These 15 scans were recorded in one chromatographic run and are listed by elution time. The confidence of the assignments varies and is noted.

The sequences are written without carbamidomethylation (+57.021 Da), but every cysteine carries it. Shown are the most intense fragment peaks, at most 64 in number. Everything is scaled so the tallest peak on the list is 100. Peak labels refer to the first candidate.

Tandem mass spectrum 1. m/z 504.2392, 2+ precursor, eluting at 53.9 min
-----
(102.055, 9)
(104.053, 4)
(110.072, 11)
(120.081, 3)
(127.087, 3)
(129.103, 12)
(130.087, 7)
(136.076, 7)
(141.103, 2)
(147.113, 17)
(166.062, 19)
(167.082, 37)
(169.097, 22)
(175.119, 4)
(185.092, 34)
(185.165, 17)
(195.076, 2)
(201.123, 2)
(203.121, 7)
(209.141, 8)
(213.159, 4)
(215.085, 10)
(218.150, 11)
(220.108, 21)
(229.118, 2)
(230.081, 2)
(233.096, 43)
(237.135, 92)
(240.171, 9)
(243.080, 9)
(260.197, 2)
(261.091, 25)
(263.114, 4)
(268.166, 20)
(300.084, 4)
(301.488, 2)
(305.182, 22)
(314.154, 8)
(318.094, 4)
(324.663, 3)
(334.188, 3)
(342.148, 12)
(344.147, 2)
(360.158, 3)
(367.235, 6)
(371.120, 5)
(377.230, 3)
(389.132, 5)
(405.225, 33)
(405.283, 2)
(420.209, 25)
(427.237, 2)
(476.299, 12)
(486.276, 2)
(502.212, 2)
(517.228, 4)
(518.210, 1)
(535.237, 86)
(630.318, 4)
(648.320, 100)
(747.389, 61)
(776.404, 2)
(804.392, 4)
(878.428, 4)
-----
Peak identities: 147.113 = y1+, 218.150 = y2+, 305.182 = y3+, 420.209 = y4+, 535.237 = y5+, 648.320 = y6+, 324.663 = y6++, 747.389 = y7+, 878.428 = y8+, 261.091 = b2+, 360.158 = b3+, 129.103 = y1-H2O+, 130.087 = y1-NH3+, 201.123 = y2-NH3+, 517.228 = y5-H2O+, 518.210 = y5-NH3+, 243.080 = b2-H2O+, 342.148 = b3-H2O+, 102.055 = a1+, 233.096 = a2+, 185.165 = internal-VL-CO, 213.159 = internal-VL, 229.118 = internal-LD, 300.084 = internal-DDS-H2O, 318.094 = internal-DDS, 344.147 = internal-LDD, 389.132 = internal-DDSA, 104.053 = M immonium
Peptide matches:
1. EMVLDDSAK, 75%
2. EMVIDDSAK, 25%

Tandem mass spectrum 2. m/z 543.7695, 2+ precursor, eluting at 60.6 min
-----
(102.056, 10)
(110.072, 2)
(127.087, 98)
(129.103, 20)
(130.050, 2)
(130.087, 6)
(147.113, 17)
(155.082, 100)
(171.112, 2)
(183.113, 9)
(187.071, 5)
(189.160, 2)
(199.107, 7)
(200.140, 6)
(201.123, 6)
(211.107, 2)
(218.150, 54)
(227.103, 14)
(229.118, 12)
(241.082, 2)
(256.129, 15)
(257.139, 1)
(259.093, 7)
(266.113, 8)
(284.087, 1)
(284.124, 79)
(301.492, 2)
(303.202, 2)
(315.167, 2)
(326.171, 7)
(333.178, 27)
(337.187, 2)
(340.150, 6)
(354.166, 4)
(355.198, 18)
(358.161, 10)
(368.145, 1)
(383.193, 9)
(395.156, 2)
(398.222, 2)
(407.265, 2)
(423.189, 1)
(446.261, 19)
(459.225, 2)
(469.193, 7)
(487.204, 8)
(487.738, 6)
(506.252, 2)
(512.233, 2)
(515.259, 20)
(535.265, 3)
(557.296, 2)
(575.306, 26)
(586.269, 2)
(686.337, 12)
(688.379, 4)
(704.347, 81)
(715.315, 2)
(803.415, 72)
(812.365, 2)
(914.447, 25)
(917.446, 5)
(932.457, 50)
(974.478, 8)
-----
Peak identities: 147.113 = y1+, 218.150 = y2+, 333.178 = y3+, 446.261 = y4+, 575.306 = y5+, 704.347 = y6+, 803.415 = y7+, 932.457 = y8+, 515.259 = y9++, 155.082 = b2+, 284.124 = b3+, 383.193 = b4+, 512.233 = b5+, 129.103 = y1-H2O+, 130.087 = y1-NH3+, 200.140 = y2-H2O+, 201.123 = y2-NH3+, 315.167 = y3-H2O+, 557.296 = y5-H2O+, 686.337 = y6-H2O+, 914.447 = y8-H2O+, 506.252 = y9-H2O++, 266.113 = b3-H2O+, 127.087 = a2+, 256.129 = a3+, 355.198 = a4+, 187.071 = internal-DA, 199.107 = internal-PE-CO, 211.107 = internal-EV-H2O, 227.103 = internal-PE, 229.118 = internal-EV, 241.082 = internal-EE-H2O, 259.093 = internal-EE, 326.171 = internal-PEV, 340.150 = internal-EVE-H2O, 358.161 = internal-EVE, 487.204 = internal-EVEE, 102.056 = E immonium
Peptide matches:
1. GPEVEELDAK, 99%

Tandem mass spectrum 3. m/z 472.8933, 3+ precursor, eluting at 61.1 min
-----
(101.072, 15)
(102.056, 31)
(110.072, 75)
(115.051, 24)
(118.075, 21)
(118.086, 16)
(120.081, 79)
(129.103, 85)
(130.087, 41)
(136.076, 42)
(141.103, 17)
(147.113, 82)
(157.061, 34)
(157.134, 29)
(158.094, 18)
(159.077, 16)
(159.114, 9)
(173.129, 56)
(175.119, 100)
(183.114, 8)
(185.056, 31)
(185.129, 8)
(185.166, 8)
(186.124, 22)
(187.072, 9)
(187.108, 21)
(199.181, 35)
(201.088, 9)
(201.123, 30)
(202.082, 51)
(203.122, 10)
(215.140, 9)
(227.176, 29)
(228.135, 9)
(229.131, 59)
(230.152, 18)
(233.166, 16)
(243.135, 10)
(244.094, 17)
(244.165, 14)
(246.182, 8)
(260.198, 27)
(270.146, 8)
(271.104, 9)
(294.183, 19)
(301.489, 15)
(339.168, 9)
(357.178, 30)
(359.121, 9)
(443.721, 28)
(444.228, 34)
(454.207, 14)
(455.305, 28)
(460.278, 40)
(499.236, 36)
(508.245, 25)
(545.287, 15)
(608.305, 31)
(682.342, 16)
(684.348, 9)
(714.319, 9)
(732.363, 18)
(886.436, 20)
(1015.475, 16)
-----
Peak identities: 147.113 = y1+, 294.183 = y2+, 545.287 = y4+, 682.342 = y5+, 886.436 = y7+, 443.721 = y7++, 1015.475 = y8+, 508.245 = y8++, 608.305 = y10++, 202.082 = b2+, 129.103 = y1-H2O+, 130.087 = y1-NH3+, 499.236 = y8-H2O++, 185.056 = b2-NH3+, 271.104 = b3-H2O+, 102.056 = E immonium, 110.072 = H immonium, 120.081 = F immonium
Peptide matches:
1. SNSLEGFHNHFK, 99%

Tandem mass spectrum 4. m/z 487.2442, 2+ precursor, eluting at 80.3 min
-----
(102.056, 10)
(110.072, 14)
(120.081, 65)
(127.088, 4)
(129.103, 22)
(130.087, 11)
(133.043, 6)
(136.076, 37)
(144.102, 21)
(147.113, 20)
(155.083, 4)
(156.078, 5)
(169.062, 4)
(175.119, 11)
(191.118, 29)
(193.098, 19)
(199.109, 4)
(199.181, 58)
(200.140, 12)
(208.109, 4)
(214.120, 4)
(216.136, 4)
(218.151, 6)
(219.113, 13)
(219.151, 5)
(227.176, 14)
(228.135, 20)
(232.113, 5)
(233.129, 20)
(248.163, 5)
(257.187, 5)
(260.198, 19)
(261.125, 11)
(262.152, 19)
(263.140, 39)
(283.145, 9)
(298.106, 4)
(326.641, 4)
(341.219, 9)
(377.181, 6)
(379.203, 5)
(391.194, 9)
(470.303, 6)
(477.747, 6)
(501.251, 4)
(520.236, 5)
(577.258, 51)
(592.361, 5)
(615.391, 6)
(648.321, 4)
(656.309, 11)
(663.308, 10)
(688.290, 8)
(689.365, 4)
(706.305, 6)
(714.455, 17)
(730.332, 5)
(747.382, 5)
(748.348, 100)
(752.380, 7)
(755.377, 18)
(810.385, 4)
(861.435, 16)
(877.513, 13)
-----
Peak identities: 147.113 = y1+, 248.163 = y2+, 379.203 = y3+, 656.309 = y5+, 755.377 = y6+, 219.113 = b2+, 129.103 = y1-H2O+, 130.087 = y1-NH3+, 191.118 = a2+, 377.181 = internal-VNY, 120.081 = F immonium, 136.076 = Y immonium
Peptide matches:
1. AFVNYMTK, 95%

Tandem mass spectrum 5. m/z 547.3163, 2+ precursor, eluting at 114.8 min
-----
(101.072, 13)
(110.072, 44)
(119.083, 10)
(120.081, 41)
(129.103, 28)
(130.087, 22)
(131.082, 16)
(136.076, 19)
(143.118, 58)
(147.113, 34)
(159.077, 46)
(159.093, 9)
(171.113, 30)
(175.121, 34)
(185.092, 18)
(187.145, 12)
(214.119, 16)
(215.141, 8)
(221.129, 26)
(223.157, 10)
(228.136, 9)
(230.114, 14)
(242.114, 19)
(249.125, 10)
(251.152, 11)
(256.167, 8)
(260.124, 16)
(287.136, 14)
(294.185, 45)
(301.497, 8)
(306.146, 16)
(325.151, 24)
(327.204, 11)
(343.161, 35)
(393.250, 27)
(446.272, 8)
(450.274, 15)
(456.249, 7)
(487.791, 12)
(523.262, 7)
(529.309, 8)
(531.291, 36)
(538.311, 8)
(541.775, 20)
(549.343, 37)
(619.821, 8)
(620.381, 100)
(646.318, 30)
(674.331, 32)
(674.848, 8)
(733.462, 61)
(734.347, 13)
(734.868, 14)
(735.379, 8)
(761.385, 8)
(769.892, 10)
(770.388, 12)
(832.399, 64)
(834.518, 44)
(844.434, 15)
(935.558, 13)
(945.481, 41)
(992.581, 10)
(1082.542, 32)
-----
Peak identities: 147.113 = y1+, 294.185 = y2+, 393.250 = y3+, 549.343 = y5+, 620.381 = y6+, 733.462 = y7+, 834.518 = y8+, 935.558 = y9+, 992.581 = y10+, 159.077 = b2+, 260.124 = b3+, 129.103 = y1-H2O+, 130.087 = y1-NH3+, 487.791 = y10-H2O++, 242.114 = b3-H2O+, 343.161 = b4-H2O+, 456.249 = b5-H2O+, 131.082 = a2+, 538.311 = parent-H2O++, 187.145 = internal-TI-CO, 215.141 = internal-TI, 228.136 = internal-AGV, 256.167 = internal-GVV, 327.204 = internal-AGVV, 120.081 = F immonium
Peptide matches:
1. TGTTIAGVVFK, 99%

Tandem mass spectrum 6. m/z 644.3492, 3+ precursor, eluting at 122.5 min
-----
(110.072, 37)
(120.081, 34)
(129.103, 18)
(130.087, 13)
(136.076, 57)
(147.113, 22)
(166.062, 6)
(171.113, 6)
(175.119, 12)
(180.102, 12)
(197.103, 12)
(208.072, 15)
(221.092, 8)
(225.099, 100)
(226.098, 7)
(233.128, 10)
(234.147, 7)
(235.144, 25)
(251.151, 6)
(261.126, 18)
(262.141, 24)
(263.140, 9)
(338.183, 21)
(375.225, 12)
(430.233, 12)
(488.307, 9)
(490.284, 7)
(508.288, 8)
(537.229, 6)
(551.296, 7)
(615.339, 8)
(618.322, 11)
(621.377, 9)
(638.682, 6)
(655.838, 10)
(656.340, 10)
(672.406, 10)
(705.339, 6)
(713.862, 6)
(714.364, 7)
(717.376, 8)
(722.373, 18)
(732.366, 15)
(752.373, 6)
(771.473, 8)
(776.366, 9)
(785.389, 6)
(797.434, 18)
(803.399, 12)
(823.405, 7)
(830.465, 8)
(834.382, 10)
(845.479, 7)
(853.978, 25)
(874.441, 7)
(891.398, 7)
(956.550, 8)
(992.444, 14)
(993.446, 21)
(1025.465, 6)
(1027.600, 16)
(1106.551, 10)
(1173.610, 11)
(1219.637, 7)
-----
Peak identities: 147.113 = y1+, 262.141 = y2+, 375.225 = y3+, 488.307 = y4+, 717.376 = y6+, 830.465 = y7+, 1173.610 = y10+, 655.838 = y11++, 797.434 = y14++, 853.978 = y15++, 615.339 = y16+++, 225.099 = b2+, 338.183 = b3+, 508.288 = b5+, 621.377 = b6+, 551.296 = b10++, 722.373 = b13++, 129.103 = y1-H2O+, 130.087 = y1-NH3+, 490.284 = b5-H2O+, 656.340 = b12-NH3++, 713.862 = b13-NH3++, 197.103 = a2+, 638.682 = parent-NH3+++, 171.113 = internal-IG, 251.151 = internal-HI, 110.072 = H immonium, 714.364 = b13-NH3++ isotope
Peptide matches:
1. SHIGLLHSQQLNDILDK, 99%

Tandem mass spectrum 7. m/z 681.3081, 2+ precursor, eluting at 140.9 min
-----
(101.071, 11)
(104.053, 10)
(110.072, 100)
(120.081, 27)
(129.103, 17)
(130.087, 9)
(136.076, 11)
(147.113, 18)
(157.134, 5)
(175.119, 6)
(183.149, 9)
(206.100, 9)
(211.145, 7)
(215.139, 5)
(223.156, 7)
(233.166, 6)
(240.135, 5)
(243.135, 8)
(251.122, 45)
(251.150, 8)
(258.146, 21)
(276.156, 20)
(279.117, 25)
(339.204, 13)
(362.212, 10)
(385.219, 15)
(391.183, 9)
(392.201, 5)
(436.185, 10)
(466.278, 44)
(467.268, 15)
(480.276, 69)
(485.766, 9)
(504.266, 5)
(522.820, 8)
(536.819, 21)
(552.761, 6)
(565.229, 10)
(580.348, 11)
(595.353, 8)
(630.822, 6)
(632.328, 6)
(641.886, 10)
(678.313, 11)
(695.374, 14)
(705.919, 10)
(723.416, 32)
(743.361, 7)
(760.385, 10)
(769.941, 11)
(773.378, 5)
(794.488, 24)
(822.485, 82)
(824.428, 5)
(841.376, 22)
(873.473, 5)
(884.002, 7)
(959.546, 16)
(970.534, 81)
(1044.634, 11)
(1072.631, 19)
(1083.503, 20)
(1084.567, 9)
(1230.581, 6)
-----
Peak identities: 147.113 = y1+, 276.156 = y2+, 436.185 = y3+, 565.229 = y4+, 678.313 = y5+, 841.376 = y6+, 1083.503 = y8+, 1230.581 = y9+, 279.117 = b2+, 392.201 = b3+, 129.103 = y1-H2O+, 130.087 = y1-NH3+, 258.146 = y2-H2O+, 251.122 = a2+, 104.053 = M immonium, 120.081 = F immonium, 136.076 = Y immonium
Peptide matches:
1. MFLEYLECEK, 99%

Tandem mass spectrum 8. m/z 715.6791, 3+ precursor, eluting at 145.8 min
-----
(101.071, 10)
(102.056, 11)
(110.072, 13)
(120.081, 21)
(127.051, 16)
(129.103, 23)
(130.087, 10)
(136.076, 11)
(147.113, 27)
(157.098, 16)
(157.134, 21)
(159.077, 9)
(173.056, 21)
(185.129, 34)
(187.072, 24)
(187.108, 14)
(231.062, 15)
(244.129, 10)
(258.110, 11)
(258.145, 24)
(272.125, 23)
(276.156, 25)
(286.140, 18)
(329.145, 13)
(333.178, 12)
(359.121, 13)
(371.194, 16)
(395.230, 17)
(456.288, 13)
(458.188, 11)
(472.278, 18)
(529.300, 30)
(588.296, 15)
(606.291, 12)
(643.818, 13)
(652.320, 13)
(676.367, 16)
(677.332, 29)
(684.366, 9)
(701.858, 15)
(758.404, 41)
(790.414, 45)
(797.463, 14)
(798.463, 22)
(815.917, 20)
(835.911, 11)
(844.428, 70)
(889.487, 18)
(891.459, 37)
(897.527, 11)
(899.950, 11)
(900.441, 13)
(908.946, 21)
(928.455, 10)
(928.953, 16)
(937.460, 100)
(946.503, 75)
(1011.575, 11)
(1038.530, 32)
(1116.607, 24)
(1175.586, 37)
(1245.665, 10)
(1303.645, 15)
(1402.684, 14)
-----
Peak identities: 147.113 = y1+, 276.156 = y2+, 472.278 = y4+, 529.300 = y5+, 676.367 = y6+, 891.459 = y8+, 1038.530 = y9+, 1175.586 = y10+, 588.296 = y10++, 1303.645 = y11+, 652.320 = y11++, 701.858 = y12++, 758.404 = y13++, 815.917 = y14++, 844.428 = y15++, 908.946 = y16++, 937.460 = y17++, 173.056 = b2+, 272.125 = b3+, 329.145 = b4+, 458.188 = b5+, 129.103 = y1-H2O+, 130.087 = y1-NH3+, 258.145 = y2-H2O+, 643.818 = y11-NH3++, 835.911 = y15-NH3++, 899.950 = y16-H2O++, 900.441 = y16-NH3++, 928.455 = y17-H2O++, 928.953 = y17-NH3++, 244.129 = a3+, 157.098 = internal-VG, 159.077 = internal-GE-CO, 187.072 = internal-GE, 286.140 = internal-VGE, 359.121 = internal-GEGD, 101.071 = Q immonium, 102.056 = E immonium, 110.072 = H immonium, 120.081 = F immonium
Peptide matches:
1. GDVGEGDLVQHFSQFGPVEK, 99%

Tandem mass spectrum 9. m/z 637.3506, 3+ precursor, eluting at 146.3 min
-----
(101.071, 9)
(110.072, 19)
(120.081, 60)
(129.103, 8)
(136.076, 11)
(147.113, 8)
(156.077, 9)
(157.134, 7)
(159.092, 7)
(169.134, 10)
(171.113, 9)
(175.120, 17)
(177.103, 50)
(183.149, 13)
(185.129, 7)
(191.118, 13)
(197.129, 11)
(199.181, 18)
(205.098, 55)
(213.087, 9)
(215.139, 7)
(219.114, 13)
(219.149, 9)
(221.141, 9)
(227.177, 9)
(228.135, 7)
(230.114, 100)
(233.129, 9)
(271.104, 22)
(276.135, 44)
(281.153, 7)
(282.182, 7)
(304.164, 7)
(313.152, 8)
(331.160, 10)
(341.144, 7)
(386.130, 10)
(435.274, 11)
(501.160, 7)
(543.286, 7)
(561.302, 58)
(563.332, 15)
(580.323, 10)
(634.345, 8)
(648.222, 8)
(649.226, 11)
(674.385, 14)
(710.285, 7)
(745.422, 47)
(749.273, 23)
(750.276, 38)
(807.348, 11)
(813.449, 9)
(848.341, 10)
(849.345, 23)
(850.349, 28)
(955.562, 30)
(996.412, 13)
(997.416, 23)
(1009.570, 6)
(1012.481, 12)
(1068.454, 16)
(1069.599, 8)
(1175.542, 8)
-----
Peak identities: 175.120 = y1+, 561.302 = y5+, 281.153 = y5++, 674.385 = y6+, 745.422 = y7+, 955.562 = y9+, 1069.599 = y10+, 543.286 = b6+, 341.144 = b4-H2O+, 101.071 = Q immonium
Peptide matches:
1. GDSVALAVQNPIAIPTTSR, 90%

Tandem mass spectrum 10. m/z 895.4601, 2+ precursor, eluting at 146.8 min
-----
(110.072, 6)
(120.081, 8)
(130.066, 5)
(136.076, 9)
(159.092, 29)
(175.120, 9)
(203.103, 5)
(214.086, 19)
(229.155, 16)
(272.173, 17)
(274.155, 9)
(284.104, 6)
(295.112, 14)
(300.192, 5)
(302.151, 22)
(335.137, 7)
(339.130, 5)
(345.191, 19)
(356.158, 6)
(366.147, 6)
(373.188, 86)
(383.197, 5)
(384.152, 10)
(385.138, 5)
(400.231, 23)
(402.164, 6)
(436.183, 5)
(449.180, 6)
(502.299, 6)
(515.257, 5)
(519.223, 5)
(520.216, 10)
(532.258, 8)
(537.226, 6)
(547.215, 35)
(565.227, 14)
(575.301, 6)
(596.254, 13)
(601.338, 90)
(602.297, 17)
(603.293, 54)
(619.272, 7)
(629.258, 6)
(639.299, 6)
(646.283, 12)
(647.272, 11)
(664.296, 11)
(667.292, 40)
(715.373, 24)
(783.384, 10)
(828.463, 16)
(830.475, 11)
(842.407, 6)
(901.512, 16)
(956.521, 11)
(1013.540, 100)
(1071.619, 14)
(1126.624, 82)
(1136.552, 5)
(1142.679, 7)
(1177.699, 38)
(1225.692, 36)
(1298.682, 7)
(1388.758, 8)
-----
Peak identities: 175.120 = y1+, 272.173 = y2+, 400.231 = y3+, 515.257 = y4+, 602.297 = y5+, 715.373 = y6+, 828.463 = y7+, 956.521 = y8+, 1013.540 = y9+, 1126.624 = y10+, 1225.692 = y11+, 1388.758 = y12+, 402.164 = b4+, 565.227 = b5+, 664.296 = b6+, 384.152 = b4-H2O+, 385.138 = b4-NH3+, 547.215 = b5-H2O+, 646.283 = b6-H2O+, 647.272 = b6-NH3+, 203.103 = a2+, 335.137 = internal-GNY, 436.183 = internal-TGNY, 136.076 = Y immonium
Peptide matches:
1. ETGNYVIGQILSDQPR, 99%

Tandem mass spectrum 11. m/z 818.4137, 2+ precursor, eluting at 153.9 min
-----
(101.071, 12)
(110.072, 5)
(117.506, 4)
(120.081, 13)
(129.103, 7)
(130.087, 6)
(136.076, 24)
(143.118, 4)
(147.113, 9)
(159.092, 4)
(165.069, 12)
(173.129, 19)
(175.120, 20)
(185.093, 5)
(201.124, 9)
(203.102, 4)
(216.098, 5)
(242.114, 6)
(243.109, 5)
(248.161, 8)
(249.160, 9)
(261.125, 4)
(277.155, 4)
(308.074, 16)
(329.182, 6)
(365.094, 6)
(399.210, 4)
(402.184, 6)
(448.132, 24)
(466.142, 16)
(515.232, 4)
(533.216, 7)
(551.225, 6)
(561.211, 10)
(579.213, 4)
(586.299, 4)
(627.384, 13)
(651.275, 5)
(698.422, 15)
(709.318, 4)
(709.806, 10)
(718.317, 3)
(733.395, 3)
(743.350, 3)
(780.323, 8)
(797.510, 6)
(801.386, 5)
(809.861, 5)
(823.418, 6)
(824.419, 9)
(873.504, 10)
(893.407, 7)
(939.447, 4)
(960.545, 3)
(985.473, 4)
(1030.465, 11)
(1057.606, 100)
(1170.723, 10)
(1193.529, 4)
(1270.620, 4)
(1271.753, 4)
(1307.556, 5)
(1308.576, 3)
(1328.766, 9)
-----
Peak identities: 175.120 = y1+, 627.384 = y5+, 698.422 = y6+, 960.545 = y8+, 1057.606 = y9+, 1271.753 = y11+, 1328.766 = y12+, 308.074 = b2+, 365.094 = b3+, 466.142 = b4+, 448.132 = b4-H2O+, 515.232 = b5-CH4SO+, 561.211 = b5-H2O+, 261.125 = internal-PY, 136.076 = Y immonium
Peptide matches:
1. M[Oxidation]CGTLPYVAPELLR, 99%

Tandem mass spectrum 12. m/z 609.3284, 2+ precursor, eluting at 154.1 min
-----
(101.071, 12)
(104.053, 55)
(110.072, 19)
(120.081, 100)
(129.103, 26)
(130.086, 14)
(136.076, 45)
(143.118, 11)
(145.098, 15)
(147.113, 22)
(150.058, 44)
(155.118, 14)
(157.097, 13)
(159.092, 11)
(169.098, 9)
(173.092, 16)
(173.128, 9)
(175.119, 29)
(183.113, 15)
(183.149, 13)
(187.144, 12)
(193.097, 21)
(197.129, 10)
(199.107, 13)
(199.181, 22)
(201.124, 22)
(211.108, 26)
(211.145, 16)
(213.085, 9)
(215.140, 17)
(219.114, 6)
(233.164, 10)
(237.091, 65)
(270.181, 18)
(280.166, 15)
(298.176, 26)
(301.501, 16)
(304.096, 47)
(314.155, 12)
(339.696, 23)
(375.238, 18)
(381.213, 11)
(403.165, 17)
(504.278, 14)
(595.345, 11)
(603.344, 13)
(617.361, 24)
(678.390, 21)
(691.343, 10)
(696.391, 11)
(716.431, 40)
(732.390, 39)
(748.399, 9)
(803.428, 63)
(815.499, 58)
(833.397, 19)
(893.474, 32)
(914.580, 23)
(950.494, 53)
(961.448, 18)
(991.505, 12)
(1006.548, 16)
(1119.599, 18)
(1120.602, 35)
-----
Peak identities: 175.119 = y1+, 375.238 = y3+, 603.344 = y5+, 716.431 = y6+, 815.499 = y7+, 304.096 = b3+, 403.165 = b4+, 104.053 = M immonium
Peptide matches:
1. DGMVVIIDISR, 90%

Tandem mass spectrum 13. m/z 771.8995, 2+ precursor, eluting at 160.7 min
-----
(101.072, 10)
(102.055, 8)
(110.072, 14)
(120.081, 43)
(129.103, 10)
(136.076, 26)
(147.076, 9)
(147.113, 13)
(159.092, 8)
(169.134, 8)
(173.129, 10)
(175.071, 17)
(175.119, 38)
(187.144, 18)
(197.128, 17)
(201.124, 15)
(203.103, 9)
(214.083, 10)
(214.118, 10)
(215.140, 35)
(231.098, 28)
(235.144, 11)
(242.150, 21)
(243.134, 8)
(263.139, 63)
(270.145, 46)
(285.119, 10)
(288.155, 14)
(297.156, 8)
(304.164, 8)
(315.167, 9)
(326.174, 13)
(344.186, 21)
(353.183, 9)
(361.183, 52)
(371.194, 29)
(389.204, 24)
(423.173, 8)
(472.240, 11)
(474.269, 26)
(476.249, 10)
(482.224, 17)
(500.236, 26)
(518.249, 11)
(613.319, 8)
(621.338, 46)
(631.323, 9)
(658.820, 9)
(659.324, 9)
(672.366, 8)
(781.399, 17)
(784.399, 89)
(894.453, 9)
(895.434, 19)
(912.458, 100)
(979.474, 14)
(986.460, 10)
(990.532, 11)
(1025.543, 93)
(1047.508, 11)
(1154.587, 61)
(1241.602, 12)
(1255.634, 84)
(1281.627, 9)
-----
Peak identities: 175.119 = y1+, 304.164 = y2+, 361.183 = y3+, 474.269 = y4+, 621.338 = y5+, 784.399 = y6+, 912.458 = y7+, 1025.543 = y8+, 1154.587 = y9+, 1255.634 = y10+, 175.071 = b2+, 288.155 = b3+, 389.204 = b4+, 518.249 = b5+, 894.453 = y7-H2O+, 895.434 = y7-NH3+, 270.145 = b3-H2O+, 371.194 = b4-H2O+, 500.236 = b5-H2O+, 613.319 = b6-H2O+, 147.076 = a2+, 173.129 = internal-SI-CO, 187.144 = internal-IT-CO, 197.128 = internal-IT-H2O, 201.124 = internal-SI, 203.103 = internal-TE-CO, 215.140 = internal-IT, 231.098 = internal-TE, 242.150 = internal-LQ, 243.134 = internal-EL, 472.240 = internal-TELQ, 101.072 = Q immonium, 102.055 = E immonium, 120.081 = F immonium, 136.076 = Y immonium
Peptide matches:
1. SSITELQYFIGER, 90%

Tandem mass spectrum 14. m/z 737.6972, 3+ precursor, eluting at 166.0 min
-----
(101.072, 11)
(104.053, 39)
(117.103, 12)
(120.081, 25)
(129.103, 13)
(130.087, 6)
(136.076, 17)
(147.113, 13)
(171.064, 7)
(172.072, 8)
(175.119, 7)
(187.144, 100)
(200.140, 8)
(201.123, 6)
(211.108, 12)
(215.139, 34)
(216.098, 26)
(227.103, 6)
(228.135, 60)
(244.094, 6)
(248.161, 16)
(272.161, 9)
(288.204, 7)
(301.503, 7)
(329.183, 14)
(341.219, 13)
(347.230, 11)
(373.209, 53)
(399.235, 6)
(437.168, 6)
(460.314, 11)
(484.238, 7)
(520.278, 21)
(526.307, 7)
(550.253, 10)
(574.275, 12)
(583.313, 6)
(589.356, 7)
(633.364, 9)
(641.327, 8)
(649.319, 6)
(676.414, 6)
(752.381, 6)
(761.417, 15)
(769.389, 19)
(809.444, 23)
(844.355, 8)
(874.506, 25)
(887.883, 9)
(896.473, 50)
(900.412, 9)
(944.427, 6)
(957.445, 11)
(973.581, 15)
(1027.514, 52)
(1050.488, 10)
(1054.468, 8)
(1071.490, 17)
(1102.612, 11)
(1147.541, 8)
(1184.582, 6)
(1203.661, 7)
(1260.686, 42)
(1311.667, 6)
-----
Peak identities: 147.113 = y1+, 248.161 = y2+, 347.230 = y3+, 460.314 = y4+, 589.356 = y5+, 809.444 = y7+, 896.473 = y8+, 1027.514 = y9+, 1311.667 = y12+, 228.135 = b2+, 341.219 = b3+, 641.327 = b7+, 769.389 = b8+, 957.445 = b10+, 1071.490 = b11+, 1184.582 = b12+, 129.103 = y1-H2O+, 130.087 = y1-NH3+, 211.108 = b2-NH3+, 1054.468 = b11-NH3+, 200.140 = a2+, 172.072 = internal-GN, 201.123 = internal-VT, 216.098 = internal-DQ-CO, 244.094 = internal-DQ, 437.168 = internal-SGYE, 101.072 = Q immonium, 104.053 = M immonium, 136.076 = Y immonium
Peptide matches:
1. VQLGGADQMGNIMSGYELVTK, 99%

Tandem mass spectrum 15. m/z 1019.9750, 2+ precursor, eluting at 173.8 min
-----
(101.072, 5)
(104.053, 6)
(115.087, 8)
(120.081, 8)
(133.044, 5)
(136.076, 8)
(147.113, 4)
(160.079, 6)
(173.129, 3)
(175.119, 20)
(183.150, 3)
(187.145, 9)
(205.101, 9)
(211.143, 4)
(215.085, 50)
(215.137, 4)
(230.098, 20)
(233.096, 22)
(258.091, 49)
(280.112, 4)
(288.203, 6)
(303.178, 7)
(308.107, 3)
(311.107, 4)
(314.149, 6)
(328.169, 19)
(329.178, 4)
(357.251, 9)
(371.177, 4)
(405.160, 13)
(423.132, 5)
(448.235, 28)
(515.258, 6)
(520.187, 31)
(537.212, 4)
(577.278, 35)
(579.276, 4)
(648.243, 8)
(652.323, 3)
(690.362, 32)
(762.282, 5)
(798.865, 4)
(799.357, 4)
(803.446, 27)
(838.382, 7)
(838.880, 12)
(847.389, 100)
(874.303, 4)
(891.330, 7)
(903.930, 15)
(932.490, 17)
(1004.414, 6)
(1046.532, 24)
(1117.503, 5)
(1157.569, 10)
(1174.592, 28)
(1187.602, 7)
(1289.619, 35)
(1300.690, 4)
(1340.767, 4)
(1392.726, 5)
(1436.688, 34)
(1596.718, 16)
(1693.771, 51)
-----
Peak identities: 175.119 = y1+, 288.203 = y2+, 448.235 = y3+, 577.278 = y4+, 690.362 = y5+, 803.446 = y6+, 932.490 = y7+, 1046.532 = y8+, 1174.592 = y9+, 1289.619 = y10+, 1436.688 = y11+, 1596.718 = y12+, 798.865 = y12++, 1693.771 = y13+, 847.389 = y13++, 903.930 = y14++, 233.096 = b2+, 515.258 = y8-NH3++, 1157.569 = y9-NH3+, 838.382 = y13-H2O++, 838.880 = y13-NH3++, 215.085 = b2-H2O+, 328.169 = b3-H2O+, 205.101 = a2+, 183.150 = internal-LP-CO, 187.145 = internal-TL-CO, 211.143 = internal-LP, 215.137 = internal-TL, 230.098 = internal-PC-CO, 258.091 = internal-PC, 280.112 = internal-CF-CO, 308.107 = internal-CF, 371.177 = internal-LPC, 405.160 = internal-PCF, 423.132 = internal-CFD, 520.187 = internal-PCFD, 648.243 = internal-PCFDQ, 101.072 = Q immonium, 104.053 = M immonium, 120.081 = F immonium, 133.044 = C(cam) immonium
Peptide matches:
1. MTLPCFDQNELLECIR, 99%

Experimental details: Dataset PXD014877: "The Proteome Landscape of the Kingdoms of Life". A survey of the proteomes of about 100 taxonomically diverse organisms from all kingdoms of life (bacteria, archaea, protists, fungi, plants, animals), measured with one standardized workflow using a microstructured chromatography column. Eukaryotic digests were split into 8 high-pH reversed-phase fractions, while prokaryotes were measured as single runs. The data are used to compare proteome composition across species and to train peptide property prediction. Conditions of this sample: organism: Gallus gallus; fraction: high-pH fraction 7. Proteins were cut into peptides with trypsin. Fragmentation was carried out by HCD, with Q Exactive as the instrument.